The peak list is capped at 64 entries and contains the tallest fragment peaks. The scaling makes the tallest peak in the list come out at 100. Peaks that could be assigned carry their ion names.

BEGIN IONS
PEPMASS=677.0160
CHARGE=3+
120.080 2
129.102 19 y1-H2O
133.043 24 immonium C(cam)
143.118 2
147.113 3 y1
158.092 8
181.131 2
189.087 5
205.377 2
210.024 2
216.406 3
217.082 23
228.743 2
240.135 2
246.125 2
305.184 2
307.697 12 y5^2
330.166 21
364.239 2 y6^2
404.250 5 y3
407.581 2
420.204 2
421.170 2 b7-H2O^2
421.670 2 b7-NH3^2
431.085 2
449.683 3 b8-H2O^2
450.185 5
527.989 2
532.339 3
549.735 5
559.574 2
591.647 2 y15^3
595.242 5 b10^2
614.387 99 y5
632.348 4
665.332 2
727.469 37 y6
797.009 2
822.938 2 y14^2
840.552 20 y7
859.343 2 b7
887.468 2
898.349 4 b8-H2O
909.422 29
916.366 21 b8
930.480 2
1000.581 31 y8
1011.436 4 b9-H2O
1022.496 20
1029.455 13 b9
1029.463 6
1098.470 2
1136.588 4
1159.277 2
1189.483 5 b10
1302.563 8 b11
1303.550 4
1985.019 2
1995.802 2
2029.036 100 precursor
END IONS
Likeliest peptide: C[Pyro-carbamidomethyl]IKDEETGLC[Carbamidomethyl]LLPLKEK 70%; anything else 30%
Precursor neutral mass: 2028.026 Da

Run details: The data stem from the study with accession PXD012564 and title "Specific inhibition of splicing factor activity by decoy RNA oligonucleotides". The biological material was derived from Homo sapiens. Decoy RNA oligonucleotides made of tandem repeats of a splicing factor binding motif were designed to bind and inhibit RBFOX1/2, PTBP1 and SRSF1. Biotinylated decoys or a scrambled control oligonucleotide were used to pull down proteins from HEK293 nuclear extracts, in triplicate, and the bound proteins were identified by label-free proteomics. The sample: strain: HEK293; material: nuclear extract; extract: biotinylated RNA oligonucleotide pull-down. Proteolysis was carried out with trypsin. Spectrometer: Q Exactive. Note that fragments of known charge are reported as if singly charged.